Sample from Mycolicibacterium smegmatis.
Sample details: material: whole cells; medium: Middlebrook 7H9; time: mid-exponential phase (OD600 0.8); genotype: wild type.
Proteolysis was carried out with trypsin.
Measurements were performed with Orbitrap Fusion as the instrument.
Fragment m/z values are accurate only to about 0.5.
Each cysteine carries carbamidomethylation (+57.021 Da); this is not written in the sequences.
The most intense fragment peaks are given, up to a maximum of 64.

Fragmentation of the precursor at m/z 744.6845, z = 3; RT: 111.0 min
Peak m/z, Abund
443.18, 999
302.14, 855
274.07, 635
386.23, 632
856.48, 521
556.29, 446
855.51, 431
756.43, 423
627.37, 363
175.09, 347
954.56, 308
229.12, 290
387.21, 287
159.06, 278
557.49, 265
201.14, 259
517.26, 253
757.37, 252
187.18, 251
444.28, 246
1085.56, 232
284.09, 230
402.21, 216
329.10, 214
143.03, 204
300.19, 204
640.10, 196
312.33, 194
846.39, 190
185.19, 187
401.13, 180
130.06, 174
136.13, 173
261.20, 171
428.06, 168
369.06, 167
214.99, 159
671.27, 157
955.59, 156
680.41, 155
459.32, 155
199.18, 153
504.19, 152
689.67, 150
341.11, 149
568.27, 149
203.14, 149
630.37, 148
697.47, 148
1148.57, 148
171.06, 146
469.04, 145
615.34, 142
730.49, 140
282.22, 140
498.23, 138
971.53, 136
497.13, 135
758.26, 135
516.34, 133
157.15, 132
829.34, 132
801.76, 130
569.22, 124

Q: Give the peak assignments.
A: 175.09: y1+; 329.10: y3+; 386.23: y4+; 443.18: y5+; 556.29: y6+; 627.37: y7+; 756.43: y8+; 855.51: y9+; 954.56: y10+; 1085.56: y11+; 302.14: b2+; 401.13: b3+; 516.34: b4+; 640.10: b11++; 157.15: y1-H2O+; 284.09: b2-H2O+; 498.23: b4-H2O+; 680.41: b12-H2O++; 274.07: a2+; 136.13: Y immonium; 159.06: W immonium; 444.28: y5+ isotope; 757.37: y8+ isotope; 955.59: y10+ isotope

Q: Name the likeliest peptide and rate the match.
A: DWVDGENPYAMVVEALGGPGR, high